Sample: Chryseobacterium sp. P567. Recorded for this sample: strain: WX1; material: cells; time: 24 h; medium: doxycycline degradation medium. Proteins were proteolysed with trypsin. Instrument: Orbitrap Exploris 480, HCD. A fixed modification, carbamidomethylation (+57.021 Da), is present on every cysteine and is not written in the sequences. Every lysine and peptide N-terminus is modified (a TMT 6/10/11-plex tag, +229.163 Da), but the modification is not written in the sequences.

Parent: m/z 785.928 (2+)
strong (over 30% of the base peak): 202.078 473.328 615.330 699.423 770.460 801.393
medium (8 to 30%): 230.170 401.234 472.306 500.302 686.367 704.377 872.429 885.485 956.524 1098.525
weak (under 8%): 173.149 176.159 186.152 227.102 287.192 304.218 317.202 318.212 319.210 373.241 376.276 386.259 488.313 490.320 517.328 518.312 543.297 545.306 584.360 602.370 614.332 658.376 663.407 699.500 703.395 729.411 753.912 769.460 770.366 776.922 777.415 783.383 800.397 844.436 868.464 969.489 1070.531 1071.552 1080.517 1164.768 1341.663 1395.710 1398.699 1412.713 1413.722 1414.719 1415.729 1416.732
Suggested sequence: GNVDAN[+0.9840]APEPK [confident]
PTMs: deamidation on N6; Chemical formula: C62[13C]8H113N15[15N]2O23; Calculated monoisotopic mass: 1569.8404 Da; Explained intensity: 79%; Bonds covered: 10 of 10; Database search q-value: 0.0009; Source protein: DUF1573 domain-containing protein (EU348_05225, A0A411DJT0); Location: 117-127; Neutral mass: 1569.841 Da
Annotated peaks: 227.102 [PE internal]; 230.170 [cleaved tag]; 287.192 [b(1)+]; 373.241 [a(2)+]; 376.276 [y(1)+]; 401.234 [b(2)+]; 472.306 [a(3)+]; 473.328 [y(2)+]; 500.302 [b(3)+]; 584.360 [y(3)-H2O+]; 602.370 [y(3)+]; 615.330 [b(4)+]; 658.376 [a(5)+]; 686.367 [b(5)+]; 699.423 [y(4)+]; 770.460 [y(5)+]; 776.922 [precursor-H2O++]; 777.415 [precursor-NH3++]; 783.383 [b(6)-H2O+]; 801.393 [b(6)+]; 844.436 [a(7)+]; 868.464 [y(6)-NH3+]; 872.429 [b(7)+]; 885.485 [y(6)+]; 956.524 [y(7)+]; 969.489 [b(8)+]; 1070.531 [a(9)+]; 1071.552 [y(8)+]; 1080.517 [b(9)-H2O+]; 1098.525 [b(9)+]